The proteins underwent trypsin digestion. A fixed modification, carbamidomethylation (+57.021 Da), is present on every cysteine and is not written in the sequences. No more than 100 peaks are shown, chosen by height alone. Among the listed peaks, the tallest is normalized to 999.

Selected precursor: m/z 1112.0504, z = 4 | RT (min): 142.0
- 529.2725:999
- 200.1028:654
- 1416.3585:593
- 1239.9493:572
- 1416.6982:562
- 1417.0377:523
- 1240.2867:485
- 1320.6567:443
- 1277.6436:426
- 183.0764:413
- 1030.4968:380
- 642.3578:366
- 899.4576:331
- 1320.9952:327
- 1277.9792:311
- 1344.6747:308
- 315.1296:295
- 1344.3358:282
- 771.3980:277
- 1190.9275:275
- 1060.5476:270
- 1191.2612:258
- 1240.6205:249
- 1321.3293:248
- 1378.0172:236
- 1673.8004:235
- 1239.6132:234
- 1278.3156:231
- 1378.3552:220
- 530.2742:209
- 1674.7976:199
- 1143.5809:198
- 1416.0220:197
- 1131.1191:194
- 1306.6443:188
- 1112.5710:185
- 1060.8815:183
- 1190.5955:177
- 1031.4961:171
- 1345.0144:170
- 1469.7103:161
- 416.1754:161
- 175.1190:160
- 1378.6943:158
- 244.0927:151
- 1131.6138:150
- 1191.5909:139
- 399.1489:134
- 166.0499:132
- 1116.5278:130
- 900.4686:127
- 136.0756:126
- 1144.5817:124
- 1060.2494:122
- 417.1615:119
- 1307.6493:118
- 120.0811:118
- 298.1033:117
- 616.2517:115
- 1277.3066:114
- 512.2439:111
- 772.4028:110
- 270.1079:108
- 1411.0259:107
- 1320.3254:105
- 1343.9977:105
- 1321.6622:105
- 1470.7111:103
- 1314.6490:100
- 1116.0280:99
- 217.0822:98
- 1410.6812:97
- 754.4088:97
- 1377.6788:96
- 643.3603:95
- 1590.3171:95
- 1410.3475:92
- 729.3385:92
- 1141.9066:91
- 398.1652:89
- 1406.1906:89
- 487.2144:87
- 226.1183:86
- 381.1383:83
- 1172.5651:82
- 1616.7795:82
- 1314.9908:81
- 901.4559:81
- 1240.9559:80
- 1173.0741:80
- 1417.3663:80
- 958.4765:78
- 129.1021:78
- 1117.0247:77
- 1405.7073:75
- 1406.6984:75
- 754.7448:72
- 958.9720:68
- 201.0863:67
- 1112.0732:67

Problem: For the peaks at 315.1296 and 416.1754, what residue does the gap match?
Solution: The spacing comes out at 101.0458. That corresponds to threonine (T), residue mass 101.0477.

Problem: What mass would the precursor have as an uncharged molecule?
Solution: 4444.172 Da, the result of (m/z minus 1.00728) times 4.

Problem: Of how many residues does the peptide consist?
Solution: A total of 38 residues.

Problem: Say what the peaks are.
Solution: y1 = 175.1190, y4 = 529.2725, y5 = 642.3578, y6 = 771.3980, y7 = 899.4576, y8 = 1030.4968, y9 = 1143.5809, y10 = 1306.6443, y11 = 1469.7103, y12 = 1616.7795, y13 = 1673.8004, y14²⁺ = 901.4559, y15²⁺ = 958.4765, y18²⁺ = 1116.0280, y19²⁺ = 1172.5651, y24²⁺ = 1405.7073, y30³⁺ = 1190.5955, y31³⁺ = 1239.6132, y32³⁺ = 1277.3066, y33³⁺ = 1320.3254, y34³⁺ = 1343.9977, y35³⁺ = 1377.6788, y36³⁺ = 1416.0220, b2 = 200.1028, b3 = 315.1296, b4 = 416.1754, b5 = 487.2144, b6 = 616.2517, b7 = 729.3385, y4-NH3 = 512.2439, b2-NH3 = 183.0764, b3-NH3 = 298.1033, b4-H2O = 398.1652, b4-NH3 = 399.1489, b26-H2O²⁺ = 1406.1906, internal-AE = 201.0863, internal-DT = 217.0822, internal-PQ = 226.1183, internal-QD = 244.0927, internal-DTAE = 417.1615, imm F = 120.0811, imm Y = 136.0756, y4 isotope = 530.2742, y5 isotope = 643.3603, y6 isotope = 772.4028, y7 isotope = 900.4686, y15²⁺ isotope = 958.9720, y8 isotope = 1031.4961, y18²⁺ isotope = 1116.5278, y18²⁺ 2nd isotope = 1117.0247, y9 isotope = 1144.5817, y19²⁺ isotope = 1173.0741, y30³⁺ isotope = 1190.9275, y30³⁺ 2nd isotope = 1191.2612, y30³⁺ 3rd isotope = 1191.5909, y31³⁺ isotope = 1239.9493, y31³⁺ 2nd isotope = 1240.2867, y31³⁺ 3rd isotope = 1240.6205, y32³⁺ isotope = 1277.6436, y32³⁺ 2nd isotope = 1277.9792, y32³⁺ 3rd isotope = 1278.3156, y10 isotope = 1307.6493, y33³⁺ isotope = 1320.6567, y33³⁺ 2nd isotope = 1320.9952, y33³⁺ 3rd isotope = 1321.3293, y34³⁺ isotope = 1344.3358, y34³⁺ 2nd isotope = 1344.6747, y34³⁺ 3rd isotope = 1345.0144, y35³⁺ isotope = 1378.0172, y35³⁺ 2nd isotope = 1378.3552, y35³⁺ 3rd isotope = 1378.6943, b26-H2O²⁺ isotope = 1406.6984, y36³⁺ isotope = 1416.3585, y36³⁺ 2nd isotope = 1416.6982, y36³⁺ 3rd isotope = 1417.0377, y11 isotope = 1470.7111, y13 isotope = 1674.7976

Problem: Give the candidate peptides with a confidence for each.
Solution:
1) AQDTAELFFEDVRLPANALLGEENKGFYYLMQELPQER, probability 99%